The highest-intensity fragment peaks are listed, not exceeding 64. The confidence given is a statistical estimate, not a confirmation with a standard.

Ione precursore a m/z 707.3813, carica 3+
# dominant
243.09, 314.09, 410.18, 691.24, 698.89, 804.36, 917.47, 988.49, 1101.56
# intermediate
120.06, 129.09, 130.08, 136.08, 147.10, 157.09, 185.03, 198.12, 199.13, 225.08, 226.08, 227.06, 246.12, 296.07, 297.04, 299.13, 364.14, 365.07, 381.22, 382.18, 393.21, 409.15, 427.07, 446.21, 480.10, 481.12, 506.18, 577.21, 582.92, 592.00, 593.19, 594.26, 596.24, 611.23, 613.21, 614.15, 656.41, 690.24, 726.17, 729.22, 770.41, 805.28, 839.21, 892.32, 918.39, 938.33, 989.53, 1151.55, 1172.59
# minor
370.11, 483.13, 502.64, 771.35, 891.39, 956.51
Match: TPESYFNVPESVALLNIVK [highly likely]
Formula: C98H154N22O30
Precursor error: +0.9 ppm
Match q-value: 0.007
Source protein: LD26007p (meso18E, Q9V3Z3)
Protein's organism: Drosophila melanogaster
Order taken from the database: T1-F6, P9-E10, S11-V12, A13-I17
Peaks accounted for:
  698.89 y13(2+)
  246.12 y2
  147.10 y1
  120.06 F immonium
  770.41 y7
  129.09 y1-18
  938.33 b8
  592.00 y11(2+)
  136.08 Y immonium
  839.21 b7
  771.35 y7+i
  956.51 y9

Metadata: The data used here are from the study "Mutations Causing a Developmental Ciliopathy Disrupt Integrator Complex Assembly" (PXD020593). The study covers Drosophila melanogaster and Homo sapiens. Recorded for this sample: strain: S2. Digestion protease: trypsin. Data acquired on Orbitrap Fusion. Fragment masses are of low resolution, good to about 0.5 m/z.